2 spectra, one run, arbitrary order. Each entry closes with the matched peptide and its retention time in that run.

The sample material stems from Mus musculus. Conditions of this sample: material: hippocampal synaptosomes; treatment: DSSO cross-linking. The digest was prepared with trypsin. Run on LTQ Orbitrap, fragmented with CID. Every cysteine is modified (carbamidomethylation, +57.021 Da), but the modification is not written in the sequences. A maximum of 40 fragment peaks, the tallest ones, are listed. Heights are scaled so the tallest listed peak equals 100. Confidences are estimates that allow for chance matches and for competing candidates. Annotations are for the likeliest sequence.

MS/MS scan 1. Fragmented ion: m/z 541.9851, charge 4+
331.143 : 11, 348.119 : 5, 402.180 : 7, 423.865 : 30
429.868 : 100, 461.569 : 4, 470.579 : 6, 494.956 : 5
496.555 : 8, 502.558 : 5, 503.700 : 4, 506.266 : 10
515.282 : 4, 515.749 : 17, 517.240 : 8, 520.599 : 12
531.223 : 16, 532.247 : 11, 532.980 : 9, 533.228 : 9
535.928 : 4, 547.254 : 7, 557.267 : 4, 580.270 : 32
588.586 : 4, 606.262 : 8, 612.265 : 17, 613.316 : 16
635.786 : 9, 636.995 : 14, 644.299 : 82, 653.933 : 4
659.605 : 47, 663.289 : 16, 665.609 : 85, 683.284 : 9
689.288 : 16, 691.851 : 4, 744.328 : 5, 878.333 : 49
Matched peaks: y5 (557.27) | y9^2+ (515.75) | y10^2+ (580.27) | y11^2+ (644.30) | y11^3+ (429.87) | y12^3+ (502.56) | y14^3+ (588.59) | y15^3+ (612.27) | y16^3+ (665.61) | y17^3+ (689.29) | b3 (331.14) | b4 (402.18) | b5 (531.22) | b7 (878.33) | y11-NH3^2+ (635.79) | y12-H2O^2+ (744.33) | int(EW(+31.99)) (348.12)
Likeliest peptide: VACAEEW(+31.99)QESRTEGEHSK
Estimated probability: 85%
Not ruled out: other, 15%
tR = 23.6 min

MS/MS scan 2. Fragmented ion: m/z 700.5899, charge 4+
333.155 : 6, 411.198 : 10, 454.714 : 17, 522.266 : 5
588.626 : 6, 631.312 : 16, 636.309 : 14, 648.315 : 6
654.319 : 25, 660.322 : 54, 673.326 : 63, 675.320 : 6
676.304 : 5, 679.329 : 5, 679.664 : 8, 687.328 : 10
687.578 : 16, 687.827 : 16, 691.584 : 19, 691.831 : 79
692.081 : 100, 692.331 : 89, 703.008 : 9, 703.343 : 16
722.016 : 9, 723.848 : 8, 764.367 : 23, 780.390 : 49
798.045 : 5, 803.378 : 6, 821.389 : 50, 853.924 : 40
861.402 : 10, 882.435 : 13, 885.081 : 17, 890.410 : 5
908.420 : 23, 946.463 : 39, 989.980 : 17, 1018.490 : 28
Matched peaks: y4 (522.27) | y5 (636.31) | y7 (764.37) | y8 (821.39) | y8^2+ (411.20) | y9 (908.42) | y9^2+ (454.71) | b13^2+ (723.85) | b14^2+ (780.39) | b15^2+ (853.92) | b16^2+ (882.44) | b16^3+ (588.63) | b17^2+ (946.46) | b17^3+ (631.31) | b18^2+ (989.98) | b18^3+ (660.32) | b19^2+ (1018.49) | b19^3+ (679.33) | b20^3+ (703.01) | b21^3+ (722.02) | b23^3+ (798.05) | b24^3+ (861.40) | b25^3+ (885.08) | y6-NH3 (676.30) | y9-H2O (890.41) | int(FGQ) (333.16) | b19^3+ isotope (679.66) | b20^3+ isotope (703.34)
Likeliest peptide: SGAFGHLFRPDNFIFGQSGAGNNW(+3.99)AK
Estimated probability: 85%
Not ruled out: other, 15%
tR = 133.8 min